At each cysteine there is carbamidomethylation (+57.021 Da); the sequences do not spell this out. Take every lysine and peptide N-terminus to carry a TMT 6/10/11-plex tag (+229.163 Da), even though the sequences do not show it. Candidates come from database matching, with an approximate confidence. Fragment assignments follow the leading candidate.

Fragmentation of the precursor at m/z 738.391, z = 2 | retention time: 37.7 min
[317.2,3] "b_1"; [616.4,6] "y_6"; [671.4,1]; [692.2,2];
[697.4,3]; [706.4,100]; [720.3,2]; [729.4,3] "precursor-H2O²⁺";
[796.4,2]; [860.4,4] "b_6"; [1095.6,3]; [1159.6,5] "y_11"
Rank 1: SPGM[Oxidation]LEPLGSSR
Confidence: 0.60

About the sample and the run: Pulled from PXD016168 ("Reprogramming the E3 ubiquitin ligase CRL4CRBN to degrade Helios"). Sample origin: Homo sapiens. Experimental condition: run type: fraction series; strain: Jurkat; material: cells; health: T-cell acute lymphoblastic leukemia cell line; time: 4 hours; tmt channels: vehicle (DMSO) x3, ALV1 1 µM, ALV2 1 µM; fraction: 3. Proteolysis was carried out with trypsin. The instrument in this experiment was Orbitrap Fusion Lumos; ions were fragmented by CID. MS2 resolution: low (0.5 m/z tolerance).